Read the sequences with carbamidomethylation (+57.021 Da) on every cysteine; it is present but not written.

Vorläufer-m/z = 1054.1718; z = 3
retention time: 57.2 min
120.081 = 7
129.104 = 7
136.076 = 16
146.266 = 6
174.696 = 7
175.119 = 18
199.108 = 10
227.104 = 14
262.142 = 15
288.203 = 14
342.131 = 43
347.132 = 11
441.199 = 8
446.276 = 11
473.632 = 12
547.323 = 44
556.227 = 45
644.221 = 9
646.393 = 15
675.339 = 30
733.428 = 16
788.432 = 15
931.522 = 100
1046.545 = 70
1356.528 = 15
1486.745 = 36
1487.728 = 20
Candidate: ADGTVMNTFAHKCQLPEDVDPTSVTSALR, 90%
Modified residues: only the fixed ones | Calculated monoisotopic mass: 3159.4965 Da | Mass error: -0.9 ppm | Backbone bonds with an ion: 10 of 28 | Protein match: Heat shock protein beta-7 (HSPB7, Q9UBY9) | Position in protein: 114-142 | Order taken from the database: A1-D2, G3-L15, P16-V19, P21-T22, S26-A27
Peaks accounted for:
120.081	F immonium
175.119	y1
199.108	int PT
227.104	int PE
288.203	y2
342.131	int PED
441.199	int PEDV
446.276	y4
547.323	y5
556.227	int PEDVD
646.393	y6
733.428	y7
931.522	y9
1046.545	y10
1486.745	y14
1487.728	y27++

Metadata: Material from Homo sapiens was analysed. The method of fragmentation was HCD.